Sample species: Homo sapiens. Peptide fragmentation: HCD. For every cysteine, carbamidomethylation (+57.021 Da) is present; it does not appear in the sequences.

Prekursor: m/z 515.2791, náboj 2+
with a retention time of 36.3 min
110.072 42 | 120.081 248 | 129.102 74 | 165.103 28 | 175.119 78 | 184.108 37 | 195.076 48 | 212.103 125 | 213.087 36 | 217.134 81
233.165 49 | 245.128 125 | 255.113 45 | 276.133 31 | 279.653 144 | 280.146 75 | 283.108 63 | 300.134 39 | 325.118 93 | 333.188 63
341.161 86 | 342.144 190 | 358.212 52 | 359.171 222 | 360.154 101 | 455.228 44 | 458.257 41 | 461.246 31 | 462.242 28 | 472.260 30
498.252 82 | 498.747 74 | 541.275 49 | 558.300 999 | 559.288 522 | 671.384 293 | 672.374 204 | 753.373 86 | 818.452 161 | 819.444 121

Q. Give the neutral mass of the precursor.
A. 1028.544 Da; that is (m/z − 1.00728) times 2.

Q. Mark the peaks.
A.
mz,ion
175.119,y1+ +R
333.188,y3+ +AS
461.246,y4+ +Q
558.300,y5+ +P
279.653,y5++
671.384,y6+ +L
818.452,y7+ +F
458.257,y8++ +P
212.103,b2+ +NP
359.171,b3+ +F
472.260,b4+ +L
541.275,y5-NH3+
195.076,b2-NH3+
341.161,b3-H2O+
342.144,b3-NH3+
455.228,b4-NH3+
184.108,a2+
217.134,internal-PF-CO
245.128,internal-PF
358.212,internal-PFL
120.081,immonium F

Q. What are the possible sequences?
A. NPFLPQASR
Est. probability: 0.99

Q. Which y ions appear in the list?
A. y1, y3, y4, y5, y6, y7 and y8.